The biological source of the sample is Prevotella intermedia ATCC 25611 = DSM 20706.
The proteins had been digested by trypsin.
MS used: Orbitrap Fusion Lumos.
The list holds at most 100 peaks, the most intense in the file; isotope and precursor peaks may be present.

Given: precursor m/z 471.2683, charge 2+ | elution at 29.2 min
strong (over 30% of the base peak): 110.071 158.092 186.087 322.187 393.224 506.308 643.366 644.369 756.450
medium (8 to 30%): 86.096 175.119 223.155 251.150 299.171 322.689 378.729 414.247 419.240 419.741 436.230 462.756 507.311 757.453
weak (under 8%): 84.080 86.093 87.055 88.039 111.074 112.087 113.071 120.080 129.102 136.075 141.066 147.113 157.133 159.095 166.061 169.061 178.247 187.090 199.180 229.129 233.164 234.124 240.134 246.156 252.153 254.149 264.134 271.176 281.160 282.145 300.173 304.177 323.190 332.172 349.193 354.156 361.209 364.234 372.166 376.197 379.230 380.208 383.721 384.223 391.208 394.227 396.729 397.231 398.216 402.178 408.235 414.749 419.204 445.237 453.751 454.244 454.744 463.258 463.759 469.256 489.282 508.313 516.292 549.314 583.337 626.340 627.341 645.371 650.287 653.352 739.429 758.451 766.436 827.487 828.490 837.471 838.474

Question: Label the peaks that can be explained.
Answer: y(1) 175.119 | y(2) 246.156 | y(3) 393.224 | y(4) 506.308 | y(5) 643.366 | y(5)++ 322.187 | y(6) 756.450 | y(6)++ 378.729 | y(7) 827.487 | y(7)++ 414.247 | b(2) 186.087 | b(3) 299.171 | b(4) 436.230 | b(5) 549.314 | y(2)-NH3 229.129 | y(3)-NH3 376.197 | y(4)-NH3 489.282 | y(5)-NH3 626.340 | y(6)-NH3 739.429 | b(2)-NH3 169.061 | b(3)-H2O 281.160 | b(3)-NH3 282.145 | b(4)-NH3 419.204 | a(1) 87.055 | a(2) 158.092 | a(3) 271.176 | a(4) 408.235 | prec-NH3++ 462.756 | int(LH-CO) 223.155 | int(LH) 251.150 | int(LHI) 364.234 | int(HIF) 398.216 | int(HIFA) 469.256 | L/I immonium 86.096 | H immonium 110.071 | R-NH3 immonium 112.087 | F immonium 120.080 | H immonium iso1 111.074 | a(2) iso1 159.095 | b(2) iso1 187.090 | int(LH) iso1 252.153 | b(3) iso1 300.173 | y(5)++ iso1 322.689 | y(5)++ iso2 323.190 | y(6)++ iso1 379.230 | y(3) iso1 394.227 | y(7)++ iso1 414.749 | prec-NH3++ iso1 463.258 | prec-NH3++ iso2 463.759 | y(4) iso1 507.311 | y(4) iso2 508.313 | y(5)-NH3 iso1 627.341 | y(5) iso1 644.369 | y(5) iso2 645.371 | y(6) iso1 757.453 | y(6) iso2 758.451 | y(7) iso1 828.490

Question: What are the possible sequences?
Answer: NALHIFAR (99%)